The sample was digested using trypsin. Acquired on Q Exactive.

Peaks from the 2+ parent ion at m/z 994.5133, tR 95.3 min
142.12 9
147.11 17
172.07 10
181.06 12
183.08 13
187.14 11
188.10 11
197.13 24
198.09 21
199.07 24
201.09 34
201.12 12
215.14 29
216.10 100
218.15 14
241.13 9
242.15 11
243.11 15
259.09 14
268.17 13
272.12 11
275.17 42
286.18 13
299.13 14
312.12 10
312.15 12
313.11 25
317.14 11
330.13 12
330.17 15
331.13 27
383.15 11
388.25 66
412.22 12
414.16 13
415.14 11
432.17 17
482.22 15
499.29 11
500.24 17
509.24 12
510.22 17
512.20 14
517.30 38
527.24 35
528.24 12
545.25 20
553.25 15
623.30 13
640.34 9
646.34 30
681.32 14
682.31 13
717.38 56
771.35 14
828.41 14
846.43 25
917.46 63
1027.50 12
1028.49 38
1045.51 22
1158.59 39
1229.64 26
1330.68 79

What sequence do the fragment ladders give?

Precursor m/z = 994.5133, charge = 2+, neutral mass = 1987.012 Da.

y ladder as read from the C-terminus, with water plus a proton (19.018) as the base:
y1 147.11: +128.09 = K
y2 218.15: +71.04 = A
y3 275.17: +57.02 = G
y4 388.25: +113.08 = L/I
y5 517.30: +129.05 = E
y6 646.34: +129.04 = E
y7 717.38: +71.04 = A
y8 846.43: +129.05 = E
y9 917.46: +71.03 = A
y10 1045.51: +128.05 = Q
y11 1158.59: +113.08 = L/I
y12 1229.64: +71.05 = A
y13 1330.68: +101.04 = T
From the last y ion to the intact peptide (MH+): 657.34 = residues not identified by this step

b-ion series, N-terminus onward, starting at 1.007 (a proton):
b2 215.14: +214.13 = possibly L/I + T
b 545.25: +330.11 = residues not identified by this step

Across the two ladders, b 545.25 to the complement of y 1330.68: 113.10 = L/I

Together the steps give (214.13 Da)(330.11 Da)LTALQAEAEELGAK, with each open stretch written as its mass. L is written for L/I.

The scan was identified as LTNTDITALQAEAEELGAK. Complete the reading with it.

214.13 = LT (calculated 214.132)
330.11 = NTD (calculated 330.118)
Whole peptide: calculated 1987.011 Da, measured 1987.012.

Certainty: 0.99
Assignments:
- 147.11: y1+
- 183.08: int. AE-H2O
- 187.14: a2+
- 188.10: int. TN-CO
- 197.13: b2-H2O+
- 198.09: int. TN-H2O
- 201.09: int. AE
- 201.12: y2-NH3+
- 215.14: b2+
- 216.10: int. TN
- 218.15: y2+
- 242.15: int. LQ
- 259.09: int. EE
- 268.17: int. ITA-H2O
- 272.12: int. AEA
- 275.17: y3+
- 286.18: int. ITA
- 299.13: int. TNT-H2O
- 312.12: int. EAE-H2O
- 312.15: b3-NH3+
- 313.11: int. NTD-H2O
- 317.14: int. TNT
- 330.13: int. EAE
- 330.17: int. TDI
- 331.13: int. NTD
- 388.25: y4+
- 412.22: b4-H2O+
- 432.17: int. TNTD
- 499.29: y5-H2O+
- 517.30: y5+
- 527.24: b5-H2O+
- 528.24: b5-NH3+
- 545.25: b5+
- 640.34: b6-H2O+
- 646.34: y6+
- 717.38: y7+
- 828.41: y8-H2O+
- 846.43: y8+
- 917.46: y9+
- 1027.50: y10-H2O+
- 1028.49: y10-NH3+
- 1045.51: y10+
- 1158.59: y11+
- 1229.64: y12+
- 1330.68: y13+